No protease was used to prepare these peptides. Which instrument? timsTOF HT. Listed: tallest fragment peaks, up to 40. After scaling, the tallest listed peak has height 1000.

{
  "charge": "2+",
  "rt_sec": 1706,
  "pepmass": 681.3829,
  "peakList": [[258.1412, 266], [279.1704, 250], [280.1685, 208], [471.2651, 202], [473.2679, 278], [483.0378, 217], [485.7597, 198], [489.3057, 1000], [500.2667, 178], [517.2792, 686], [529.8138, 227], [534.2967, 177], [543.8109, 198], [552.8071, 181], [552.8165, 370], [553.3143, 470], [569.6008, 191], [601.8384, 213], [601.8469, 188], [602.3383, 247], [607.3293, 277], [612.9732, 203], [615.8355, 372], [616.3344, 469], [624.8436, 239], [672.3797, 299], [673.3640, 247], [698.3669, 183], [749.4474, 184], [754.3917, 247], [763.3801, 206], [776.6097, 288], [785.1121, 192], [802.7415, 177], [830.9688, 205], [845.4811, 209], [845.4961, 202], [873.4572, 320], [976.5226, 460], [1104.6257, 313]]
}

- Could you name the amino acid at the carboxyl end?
  L/I, that is, leucine or isoleucine.

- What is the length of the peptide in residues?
  12 residues.

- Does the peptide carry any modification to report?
  No, there is none to report.

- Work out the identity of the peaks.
  y2 279.17, y4 489.31, y7 845.48, y8 976.52, y9 1104.63, y9++ 552.82, b3 258.14, b5 517.28, b8 873.46, b9++ 485.76, b11++ 615.84, b11-NH3++ 607.33, parent-H2O++ 672.38, y9++ isotope 553.31, b11++ isotope 616.33

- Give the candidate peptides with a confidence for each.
  GSIKMNNKPLFL, secure, 99%

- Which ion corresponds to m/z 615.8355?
  At m/z 615.8355: b11++, corresponding to the first 11 residues (GSIKMNNKPLF), charge 2+.